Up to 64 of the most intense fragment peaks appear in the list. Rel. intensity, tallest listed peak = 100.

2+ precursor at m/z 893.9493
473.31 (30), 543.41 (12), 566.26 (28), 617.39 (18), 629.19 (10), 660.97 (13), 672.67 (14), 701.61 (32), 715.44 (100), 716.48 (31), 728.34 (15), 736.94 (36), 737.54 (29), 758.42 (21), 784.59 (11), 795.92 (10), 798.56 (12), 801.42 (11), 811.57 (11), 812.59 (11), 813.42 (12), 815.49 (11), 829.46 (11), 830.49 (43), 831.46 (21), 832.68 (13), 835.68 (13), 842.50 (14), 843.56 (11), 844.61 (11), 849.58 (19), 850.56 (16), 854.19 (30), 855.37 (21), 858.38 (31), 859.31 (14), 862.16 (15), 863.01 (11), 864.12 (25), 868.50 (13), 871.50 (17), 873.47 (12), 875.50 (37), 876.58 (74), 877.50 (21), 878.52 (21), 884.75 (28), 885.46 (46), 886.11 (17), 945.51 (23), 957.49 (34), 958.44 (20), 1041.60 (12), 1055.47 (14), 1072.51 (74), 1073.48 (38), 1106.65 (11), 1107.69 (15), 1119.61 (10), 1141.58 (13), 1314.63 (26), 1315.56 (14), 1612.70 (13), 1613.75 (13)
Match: ANEKWGRDDIENIAR [0.99]
PTMs: none
Chemical formula: C75H119N25O26
Theoretical neutral mass: 1785.8758 Da
Bond coverage: 9 of 14
Species: Homo sapiens
Precursor neutral mass: 1785.884 Da
Residues the ladder does not order: K4-W5, G6-R7, I10-E11, N12-A14
Peaks accounted for: 473.31 y4 | 629.19 b5 | 715.44 y6 | 716.48 y6 13C | 736.94 y12 2+ | 801.42 y13 2+ | 813.42 y7-NH3 | 830.49 y7 | 831.46 y7 13C | 842.50 b7 | 858.38 y14 2+ | 945.51 y8 | 957.49 b8 | 958.44 b8 13C | 1055.47 b9-NH3 | 1072.51 b9 | 1073.48 b9 13C | 1141.58 y10-NH3 | 1314.63 b11 | 1315.56 b11 13C | 1612.70 b14 | 1613.75 b14 13C

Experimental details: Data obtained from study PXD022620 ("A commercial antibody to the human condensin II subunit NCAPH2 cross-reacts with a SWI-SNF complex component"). Sample organism: Homo sapiens. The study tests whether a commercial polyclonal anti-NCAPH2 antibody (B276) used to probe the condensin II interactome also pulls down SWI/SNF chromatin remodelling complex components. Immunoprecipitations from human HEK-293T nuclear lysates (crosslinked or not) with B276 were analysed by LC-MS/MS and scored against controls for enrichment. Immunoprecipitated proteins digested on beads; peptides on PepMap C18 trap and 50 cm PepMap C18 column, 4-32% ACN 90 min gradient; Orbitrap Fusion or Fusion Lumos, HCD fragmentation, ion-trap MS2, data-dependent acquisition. Conditions of this sample: extract: on-bead tryptic digest of immunoprecipitate; method: Orbitrap Fusion Lumos, 50 cm C18 column. The sample was digested using trypsin. Precursors were fragmented using CID. Expect fragment mass errors of up to 0.5 m/z.